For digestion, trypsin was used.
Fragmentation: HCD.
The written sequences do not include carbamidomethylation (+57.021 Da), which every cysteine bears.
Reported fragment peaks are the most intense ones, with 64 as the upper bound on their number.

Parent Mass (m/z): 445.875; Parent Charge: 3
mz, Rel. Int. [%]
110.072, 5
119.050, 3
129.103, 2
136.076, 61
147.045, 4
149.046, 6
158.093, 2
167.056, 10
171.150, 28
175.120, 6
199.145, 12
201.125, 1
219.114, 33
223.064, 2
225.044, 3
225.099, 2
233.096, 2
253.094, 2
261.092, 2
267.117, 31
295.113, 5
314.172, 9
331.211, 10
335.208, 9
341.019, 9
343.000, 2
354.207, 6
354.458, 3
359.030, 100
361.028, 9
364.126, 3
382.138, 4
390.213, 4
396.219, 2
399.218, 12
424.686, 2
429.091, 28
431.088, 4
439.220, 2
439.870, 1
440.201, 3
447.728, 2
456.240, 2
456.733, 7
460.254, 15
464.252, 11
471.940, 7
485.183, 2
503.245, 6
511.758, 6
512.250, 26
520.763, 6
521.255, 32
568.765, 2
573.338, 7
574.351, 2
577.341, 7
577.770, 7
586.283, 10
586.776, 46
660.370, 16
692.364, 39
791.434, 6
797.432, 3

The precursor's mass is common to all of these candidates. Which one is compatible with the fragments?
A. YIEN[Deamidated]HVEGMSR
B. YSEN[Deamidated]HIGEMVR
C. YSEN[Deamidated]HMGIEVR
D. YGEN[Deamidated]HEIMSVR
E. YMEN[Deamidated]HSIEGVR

Best fit: E
Tally of matched b and y ions: 2 for A, 2 for B, 4 for C, 2 for D and 12 for E.

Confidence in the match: very high
What each peak is: 110.072 (immonium H) | 136.076 (immonium Y) | 158.093 (y1-NH3) | 175.120 (y1) | 201.125 (int. SI) | 225.099 (int. HS) | 233.096 (int. ME-CO) | 253.094 (int. N[Deamidated]H) | 261.092 (int. ME) | 267.117 (a2) | 295.113 (b2) | 331.211 (y3) | 382.138 (b6²⁺) | 390.213 (y7-H2O²⁺) | 399.218 (y7²⁺) | 439.870 (precursor-H2O³⁺) | 440.201 (precursor-NH3³⁺) | 447.728 (y8-H2O²⁺) | 456.733 (y8²⁺) | 460.254 (y4) | 512.250 (y9-H2O²⁺) | 521.255 (y9²⁺) | 573.338 (y5) | 577.770 (y10-H2O²⁺) | 586.776 (y10²⁺) | 660.370 (y6) | 797.432 (y7)